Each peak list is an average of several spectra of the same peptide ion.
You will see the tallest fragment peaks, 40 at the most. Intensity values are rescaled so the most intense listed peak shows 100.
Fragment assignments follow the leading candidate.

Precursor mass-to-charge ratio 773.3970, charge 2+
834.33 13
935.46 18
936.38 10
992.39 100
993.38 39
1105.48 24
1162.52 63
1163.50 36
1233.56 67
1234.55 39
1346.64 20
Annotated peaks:
834.33: y7
935.46: y8
992.39: y9
1105.48: y10
1162.52: y11
1233.56: y12
1346.64: y13
936.38: y8 13C
993.38: y9 13C
1163.50: y11 13C
1234.55: y12 13C
Rank 1: QAIAGLGTDENSLTR - 0.99
PTMs: none
Cleavages seen: 7 of 14

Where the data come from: The origin of the sample is Zea mays. Fragmented by HCD. Fragment tolerance: 0.5 m/z.